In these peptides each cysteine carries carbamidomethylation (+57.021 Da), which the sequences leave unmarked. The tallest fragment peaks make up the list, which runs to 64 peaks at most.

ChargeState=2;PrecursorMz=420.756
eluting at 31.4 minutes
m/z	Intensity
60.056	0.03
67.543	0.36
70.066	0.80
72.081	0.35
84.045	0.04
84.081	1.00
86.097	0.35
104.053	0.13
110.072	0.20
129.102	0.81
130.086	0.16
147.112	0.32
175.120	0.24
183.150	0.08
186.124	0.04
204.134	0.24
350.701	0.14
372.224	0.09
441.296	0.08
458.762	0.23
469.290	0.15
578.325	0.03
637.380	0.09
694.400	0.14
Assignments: {"y1": 147.112, "y2": 204.134, "y4": 372.224, "b4": 469.290, "b6": 637.380, "b7": 694.400, "y1-H2O": 129.102, "y1-NH3": 130.086, "y2-H2O": 186.124, "a4": 441.296, "Imm-P": 70.066, "Imm-V": 72.081, "Imm-K-NH3": 84.081}
First choice: RVNVPAGK
P(correct): 0.90
Formula: C36H65N13O10 | From protein: 3-phosphoglycerate kinase (PP_5698, A0A140FWQ0) | Protein's organism: Pseudomonas putida | Observed mass: 839.497 Da | Stretches of unproven order: R1-V4, P5-A6

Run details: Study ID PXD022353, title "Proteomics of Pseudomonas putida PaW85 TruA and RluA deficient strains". The biological material was derived from Pseudomonas putida KT2440. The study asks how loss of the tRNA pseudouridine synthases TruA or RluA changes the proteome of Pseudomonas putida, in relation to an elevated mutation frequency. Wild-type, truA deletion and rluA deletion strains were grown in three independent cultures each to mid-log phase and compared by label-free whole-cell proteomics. Enzymatic digestion was performed using trypsin. Measurements were performed with LTQ Orbitrap XL as the instrument.